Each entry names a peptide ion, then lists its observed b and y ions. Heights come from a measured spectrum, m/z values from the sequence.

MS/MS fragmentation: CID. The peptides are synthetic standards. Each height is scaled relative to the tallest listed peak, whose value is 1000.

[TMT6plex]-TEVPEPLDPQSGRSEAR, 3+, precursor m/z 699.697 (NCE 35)
- 246.156  80 "y2"
- 460.260  50 "b2"
- 494.252  1000 "y9^2"
- 551.765  20 "y10^2"
- 559.329  80 "b3"
- 656.834  130 "y12^2"
- 769.882  40 "y14^2"
- 785.424  90 "b5"
- 819.416  30 "y15^2"
- 926.468  180 "b15^2"
- 961.987  20 "b16^2"
- 987.497  30 "y9"
- 1110.588  300 "b8"

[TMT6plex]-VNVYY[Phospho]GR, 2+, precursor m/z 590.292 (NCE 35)
- 175.119  50 "y1"
- 232.140  50 "y2"
- 329.239  460 "b1"
- 443.282  460 "b2"
- 475.170  160 "y3"
- 542.350  590 "b3"
- 638.233  420 "y4"
- 705.413  810 "b4"
- 737.302  370 "y5"
- 851.345  1000 "y6"
- 948.443  340 "b5"
- 1005.464  440 "b6"

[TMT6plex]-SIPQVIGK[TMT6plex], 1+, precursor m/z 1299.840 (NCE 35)
- 430.286  80 "b2"
- 433.297  90 "y2"
- 546.381  90 "y3"
- 645.450  50 "y4"
- 655.398  120 "b4"
- 754.466  220 "b5"
- 773.508  10 "y5"
- 867.550  260 "b6"
- 870.561  1000 "y6"
- 924.572  70 "b7"
- 983.645  110 "y7"